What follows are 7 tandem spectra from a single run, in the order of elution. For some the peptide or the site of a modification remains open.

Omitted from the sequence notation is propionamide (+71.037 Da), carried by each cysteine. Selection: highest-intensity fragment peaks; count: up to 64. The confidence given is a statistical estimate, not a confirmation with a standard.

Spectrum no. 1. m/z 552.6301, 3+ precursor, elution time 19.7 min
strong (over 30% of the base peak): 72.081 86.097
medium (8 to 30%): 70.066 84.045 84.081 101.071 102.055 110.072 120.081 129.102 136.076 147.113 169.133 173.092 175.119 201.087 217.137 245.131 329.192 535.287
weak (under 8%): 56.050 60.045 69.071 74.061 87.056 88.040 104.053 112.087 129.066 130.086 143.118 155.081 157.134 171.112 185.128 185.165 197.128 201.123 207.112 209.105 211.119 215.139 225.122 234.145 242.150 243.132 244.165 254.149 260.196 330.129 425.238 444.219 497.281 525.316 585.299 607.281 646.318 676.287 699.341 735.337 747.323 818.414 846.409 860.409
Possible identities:
- HAASLNGGVPGVLHGNR - low
Fragment matches: 60.045 -> immonium S | 70.066 -> immonium P | 72.081 -> immonium V | 86.097 -> immonium L/I | 87.056 -> immonium N | 110.072 -> immonium H | 112.087 -> immonium R-NH3 | 175.119 -> y_1 | 209.105 -> b_2 | 254.149 -> internal-GVP | 425.238 -> y_8++ | 444.219 -> b_10-NH3++

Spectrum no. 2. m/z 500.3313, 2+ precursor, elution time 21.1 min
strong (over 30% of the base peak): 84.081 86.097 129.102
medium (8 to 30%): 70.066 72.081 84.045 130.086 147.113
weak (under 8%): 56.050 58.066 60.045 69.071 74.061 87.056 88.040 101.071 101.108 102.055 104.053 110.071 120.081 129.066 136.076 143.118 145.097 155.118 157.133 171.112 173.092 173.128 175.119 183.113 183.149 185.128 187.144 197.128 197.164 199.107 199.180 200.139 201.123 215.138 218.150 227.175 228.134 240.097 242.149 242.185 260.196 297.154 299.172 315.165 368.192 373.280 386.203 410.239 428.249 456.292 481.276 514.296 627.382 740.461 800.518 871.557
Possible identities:
- KIANSILIK - high
Molecular formula: C46H86N12O12
Calculated monoisotopic mass: 998.6488 Da
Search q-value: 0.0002
Fragment matches: 60.045 -> immonium S | 84.081 -> immonium K-NH3 | 86.097 -> immonium L/I | 87.056 -> immonium N | 101.108 -> a_1 | 129.102 -> y_1-H2O | 130.086 -> y_1-NH3 | 147.113 -> y_1 | 242.185 -> b_2 | 260.196 -> y_2 | 297.154 -> internal-NSI-H2O | 299.172 -> internal-IAN | 315.165 -> internal-NSI | 373.280 -> y_3 | 386.203 -> internal-IANS | 410.239 -> b_4-NH3 | 428.249 -> internal-NSIL | 514.296 -> b_5 | 627.382 -> b_6 | 740.461 -> b_7 | 871.557 -> y_8

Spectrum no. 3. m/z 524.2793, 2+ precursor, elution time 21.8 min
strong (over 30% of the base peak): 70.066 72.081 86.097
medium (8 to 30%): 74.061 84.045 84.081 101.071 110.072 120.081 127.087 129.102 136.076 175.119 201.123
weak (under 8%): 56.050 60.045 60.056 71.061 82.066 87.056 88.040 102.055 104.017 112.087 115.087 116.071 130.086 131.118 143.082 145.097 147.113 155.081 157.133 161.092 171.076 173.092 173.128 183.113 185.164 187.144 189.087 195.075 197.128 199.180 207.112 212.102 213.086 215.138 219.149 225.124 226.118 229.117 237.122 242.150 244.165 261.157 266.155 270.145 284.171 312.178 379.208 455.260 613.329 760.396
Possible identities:
- STVFSELHK - fairly high
Molecular formula: C47H74N12O15
Calculated monoisotopic mass: 1046.5397 Da
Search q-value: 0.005
Fragment matches: 60.045 -> a_1 | 72.081 -> immonium V | 74.061 -> immonium T | 84.045 -> immonium E-H2O | 84.081 -> immonium K-NH3 | 86.097 -> immonium L/I | 102.055 -> immonium E | 110.072 -> immonium H | 120.081 -> immonium F | 129.102 -> y_1-H2O | 130.086 -> y_1-NH3 | 147.113 -> y_1 | 161.092 -> a_2 | 171.076 -> b_2-H2O | 173.128 -> internal-TV-CO | 183.113 -> internal-TV-H2O | 189.087 -> b_2 | 201.123 -> internal-TV | 270.145 -> b_3-H2O | 284.171 -> y_2 | 613.329 -> y_5 | 760.396 -> y_6

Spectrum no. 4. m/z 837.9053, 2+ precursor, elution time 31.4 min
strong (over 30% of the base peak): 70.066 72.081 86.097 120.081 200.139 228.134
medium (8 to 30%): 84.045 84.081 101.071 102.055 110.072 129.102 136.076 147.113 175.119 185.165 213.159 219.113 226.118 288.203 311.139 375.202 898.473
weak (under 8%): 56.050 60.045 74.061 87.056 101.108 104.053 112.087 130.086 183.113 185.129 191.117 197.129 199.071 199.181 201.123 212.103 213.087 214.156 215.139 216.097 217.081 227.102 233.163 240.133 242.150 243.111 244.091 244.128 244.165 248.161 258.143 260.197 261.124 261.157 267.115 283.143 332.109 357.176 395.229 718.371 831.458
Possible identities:
- NIFASEDPEQNAALR - fairly high
Molecular formula: C71H111N21O26
Calculated monoisotopic mass: 1673.8009 Da
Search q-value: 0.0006
Fragment matches: 60.045 -> immonium S | 70.066 -> immonium P | 84.045 -> immonium E-H2O | 86.097 -> immonium L/I | 87.056 -> a_1 | 101.071 -> immonium Q | 102.055 -> immonium E | 112.087 -> immonium R-NH3 | 120.081 -> immonium F | 175.119 -> y_1 | 185.129 -> internal-AL | 191.117 -> internal-FA-CO | 199.071 -> internal-SE-H2O | 200.139 -> a_2 | 213.087 -> internal-DP | 217.081 -> internal-SE | 219.113 -> internal-FA | 227.102 -> internal-PE | 228.134 -> b_2 | 233.163 -> internal-IF-CO | 243.111 -> internal-QN | 261.157 -> internal-IF | 288.203 -> y_2 | 332.109 -> internal-SED | 375.202 -> b_3 | 898.473 -> y_8

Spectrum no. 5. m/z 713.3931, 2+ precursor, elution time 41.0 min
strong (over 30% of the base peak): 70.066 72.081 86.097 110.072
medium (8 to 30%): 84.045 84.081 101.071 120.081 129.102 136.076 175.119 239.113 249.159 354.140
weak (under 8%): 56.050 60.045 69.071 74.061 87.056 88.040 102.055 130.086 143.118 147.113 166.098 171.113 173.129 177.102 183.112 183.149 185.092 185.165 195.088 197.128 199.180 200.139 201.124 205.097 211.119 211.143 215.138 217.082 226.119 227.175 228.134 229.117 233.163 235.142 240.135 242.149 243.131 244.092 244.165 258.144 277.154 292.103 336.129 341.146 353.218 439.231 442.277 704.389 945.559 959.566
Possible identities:
- HTDLPISIGFGIR - fairly high
Molecular formula: C65H104N18O18
Calculated monoisotopic mass: 1424.7776 Da
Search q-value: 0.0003
Fragment matches: 60.045 -> immonium S | 70.066 -> immonium P | 74.061 -> immonium T | 86.097 -> immonium L/I | 88.040 -> immonium D | 110.072 -> immonium H | 120.081 -> immonium F | 143.118 -> internal-IG-CO | 171.113 -> internal-IG | 173.129 -> internal-IS-CO | 175.119 -> y_1 | 177.102 -> internal-GF-CO | 183.112 -> internal-IS-H2O | 183.149 -> internal-LP-CO | 201.124 -> internal-IS | 205.097 -> internal-GF | 211.119 -> a_2 | 211.143 -> internal-LP | 217.082 -> internal-TD | 229.117 -> internal-DL | 239.113 -> b_2 | 240.135 -> internal-SIG-H2O | 258.144 -> internal-SIG | 336.129 -> b_3-H2O | 354.140 -> b_3 | 704.389 -> precursor-H2O++ | 959.566 -> y_9

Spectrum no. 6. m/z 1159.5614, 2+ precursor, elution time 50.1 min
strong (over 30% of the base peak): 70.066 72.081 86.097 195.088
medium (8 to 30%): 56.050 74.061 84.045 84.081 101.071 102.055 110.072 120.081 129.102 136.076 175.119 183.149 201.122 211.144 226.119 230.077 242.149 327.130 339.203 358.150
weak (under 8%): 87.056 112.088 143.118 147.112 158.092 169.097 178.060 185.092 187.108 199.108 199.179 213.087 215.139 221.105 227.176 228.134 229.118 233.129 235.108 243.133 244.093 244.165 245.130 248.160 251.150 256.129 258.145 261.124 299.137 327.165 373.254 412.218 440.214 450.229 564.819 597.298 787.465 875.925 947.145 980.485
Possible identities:
- DNPIQHLTM(ox)EQVDAIFSSTR - fairly high
Molecular formula: C98H156N28O35S
Calculated monoisotopic mass: 2317.1009 Da
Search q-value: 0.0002
Fragment matches: 70.066 -> immonium P | 72.081 -> immonium V | 74.061 -> immonium T | 84.045 -> immonium E-H2O | 86.097 -> immonium L/I | 87.056 -> immonium N | 101.071 -> immonium Q | 102.055 -> immonium E | 110.072 -> immonium H | 112.088 -> immonium R-NH3 | 120.081 -> immonium F | 158.092 -> y_1-NH3 | 175.119 -> y_1 | 183.149 -> internal-PI-CO | 211.144 -> internal-PI | 215.139 -> internal-LT | 228.134 -> internal-QV | 230.077 -> b_2 | 235.108 -> internal-FS | 242.149 -> internal-IQ | 251.150 -> internal-HL | 299.137 -> a_3 | 327.130 -> b_3 | 339.203 -> internal-PIQ | 412.218 -> a_4 | 440.214 -> b_4 | 450.229 -> y_4 | 597.298 -> y_5 | 875.925 -> y_15++

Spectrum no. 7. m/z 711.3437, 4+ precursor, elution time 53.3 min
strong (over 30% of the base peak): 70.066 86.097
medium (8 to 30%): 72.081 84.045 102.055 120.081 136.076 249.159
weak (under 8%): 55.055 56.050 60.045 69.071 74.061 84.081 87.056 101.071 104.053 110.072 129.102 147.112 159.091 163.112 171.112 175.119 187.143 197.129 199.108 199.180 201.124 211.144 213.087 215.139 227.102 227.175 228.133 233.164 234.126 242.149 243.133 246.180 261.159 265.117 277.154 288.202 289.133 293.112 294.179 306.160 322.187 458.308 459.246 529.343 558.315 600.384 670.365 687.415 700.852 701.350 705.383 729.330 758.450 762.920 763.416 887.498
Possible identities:
- WFNDEKGFGFITPESGPDLFVHFR - fairly high
Molecular formula: C136H184N32O36
Calculated monoisotopic mass: 2841.3551 Da
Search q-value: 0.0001
Fragment matches: 60.045 -> immonium S | 70.066 -> immonium P | 72.081 -> immonium V | 74.061 -> immonium T | 84.045 -> immonium E-H2O | 84.081 -> immonium K-NH3 | 86.097 -> immonium L/I | 87.056 -> immonium N | 102.055 -> immonium E | 110.072 -> immonium H | 120.081 -> immonium F | 159.091 -> immonium W | 171.112 -> internal-TP-CO | 175.119 -> y_1 | 187.143 -> internal-IT-CO | 197.129 -> internal-IT-H2O | 199.108 -> internal-TP | 213.087 -> internal-PD | 215.139 -> internal-IT | 227.102 -> internal-PE | 233.164 -> internal-FI-CO | 261.159 -> internal-FI | 306.160 -> a_2 | 322.187 -> y_2 | 459.246 -> y_3 | 558.315 -> y_4 | 700.852 -> y_12++ | 701.350 -> y_12++ iso1 | 705.383 -> y_5

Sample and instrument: Proteolysis: trypsin. MS2 spectra: HCD, acquired on Q Exactive HF.